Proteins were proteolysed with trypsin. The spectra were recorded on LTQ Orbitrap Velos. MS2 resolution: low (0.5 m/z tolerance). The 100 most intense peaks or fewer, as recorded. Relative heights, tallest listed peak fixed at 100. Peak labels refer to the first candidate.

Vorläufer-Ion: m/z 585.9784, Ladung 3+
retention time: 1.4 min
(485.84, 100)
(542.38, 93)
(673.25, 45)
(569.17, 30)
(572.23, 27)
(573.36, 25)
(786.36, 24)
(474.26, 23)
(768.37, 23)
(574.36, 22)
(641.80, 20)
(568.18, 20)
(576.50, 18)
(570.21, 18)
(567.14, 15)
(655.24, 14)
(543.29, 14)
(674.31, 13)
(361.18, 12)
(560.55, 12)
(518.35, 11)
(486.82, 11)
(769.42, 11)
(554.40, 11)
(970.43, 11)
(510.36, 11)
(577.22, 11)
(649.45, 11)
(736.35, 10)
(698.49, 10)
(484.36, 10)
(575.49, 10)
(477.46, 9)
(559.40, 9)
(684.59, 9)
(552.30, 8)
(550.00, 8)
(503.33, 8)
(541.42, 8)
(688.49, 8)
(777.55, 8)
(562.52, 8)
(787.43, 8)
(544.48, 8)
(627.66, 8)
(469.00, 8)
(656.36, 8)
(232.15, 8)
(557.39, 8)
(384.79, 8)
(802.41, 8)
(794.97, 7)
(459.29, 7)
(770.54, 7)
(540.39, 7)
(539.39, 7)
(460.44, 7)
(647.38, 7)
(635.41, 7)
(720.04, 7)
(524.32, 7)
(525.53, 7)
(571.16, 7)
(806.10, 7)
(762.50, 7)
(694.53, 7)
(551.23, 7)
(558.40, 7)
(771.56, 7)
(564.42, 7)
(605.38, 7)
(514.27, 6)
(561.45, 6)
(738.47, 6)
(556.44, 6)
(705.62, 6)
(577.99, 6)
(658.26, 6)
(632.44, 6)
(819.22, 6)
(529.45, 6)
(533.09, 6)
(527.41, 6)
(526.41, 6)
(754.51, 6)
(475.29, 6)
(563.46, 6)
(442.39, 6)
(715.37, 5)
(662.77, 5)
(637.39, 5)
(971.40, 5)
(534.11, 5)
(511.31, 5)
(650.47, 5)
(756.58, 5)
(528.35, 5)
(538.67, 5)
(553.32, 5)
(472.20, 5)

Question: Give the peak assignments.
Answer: 361.18 is y2 +WR, 474.26 is y3 +L, 802.41 is y6 +NDV, 970.43 is y8 +PA, 485.84 is y8^2, 542.38 is y9^2 +L, 649.45 is y11^2 +LT, 572.23 is b5, 673.25 is b6 +T, 786.36 is b7 +L, 641.80 is b12^2, 698.49 is b13^2 +L, 655.24 is b6-18, 768.37 is b7-18, 475.29 is y3 13C, 656.36 is b6-18 13C, 674.31 is b6 13C, 769.42 is b7-18 13C, 787.43 is b7 13C, 971.40 is y8 13C

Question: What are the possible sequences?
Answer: SEELLTLPANDVLWR
Conf.: near certain

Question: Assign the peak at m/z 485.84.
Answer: For m/z 485.84, the assignment is y8^2: the last 8 residues (PANDVLWR), charge 2+.